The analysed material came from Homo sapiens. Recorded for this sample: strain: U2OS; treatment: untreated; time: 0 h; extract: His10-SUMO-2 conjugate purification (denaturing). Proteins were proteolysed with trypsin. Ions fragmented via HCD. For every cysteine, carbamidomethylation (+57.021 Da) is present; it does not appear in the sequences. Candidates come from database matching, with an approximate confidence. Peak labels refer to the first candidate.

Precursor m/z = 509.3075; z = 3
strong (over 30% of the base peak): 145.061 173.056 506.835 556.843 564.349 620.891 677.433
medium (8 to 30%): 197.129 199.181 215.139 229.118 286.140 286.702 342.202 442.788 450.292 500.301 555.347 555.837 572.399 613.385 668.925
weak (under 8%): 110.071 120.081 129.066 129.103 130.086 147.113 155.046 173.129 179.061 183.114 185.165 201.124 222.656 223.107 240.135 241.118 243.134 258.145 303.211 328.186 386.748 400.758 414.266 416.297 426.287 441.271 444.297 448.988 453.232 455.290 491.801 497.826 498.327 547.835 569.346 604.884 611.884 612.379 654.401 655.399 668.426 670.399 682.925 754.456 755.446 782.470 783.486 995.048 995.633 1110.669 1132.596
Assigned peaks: {"y1+ +K": 147.11, "y2+ +R": 303.21, "y3+ +I": 416.30, "y4+ +R": 572.40, "y4++": 286.70, "y6++ +LD": 400.76, "y7++ +V": 450.29, "y8++ +L": 506.84, "y9++ +D": 564.35, "y10++ +I": 620.89, "y10+++": 414.27, "y11++ +I": 677.43, "b1+ +(+43.01)-E": 173.06, "b2+ +I": 286.14, "y1-H2O+": 129.10, "y1-NH3+": 130.09, "y5-NH3+": 670.40, "y6-NH3+": 783.49, "y8-NH3+": 995.63, "y8-H2O++": 497.83, "y8-NH3++": 498.33, "y9-NH3+": 1110.67, "y9-H2O++": 555.35, "y9-NH3++": 555.84, "y10-H2O++": 611.88, "y10-NH3++": 612.38, "y11-H2O++": 668.43, "y11-NH3++": 668.93, "a1+": 145.06, "a2+": 258.15, "internal ID-CO": 201.12, "internal ID": 229.12, "internal DLV": 328.19, "internal IID": 342.20, "internal IDLV": 441.27, "internal IIDL": 455.29}
Assignment: (+43.01)-EIIDLVLDRIRK [very strong, 99%]
Modified residues: carbamylation on the N-terminus
Chemical formula: C67H120N20O20
Explained intensity: 75%
Precursor neutral mass: 1524.901 Da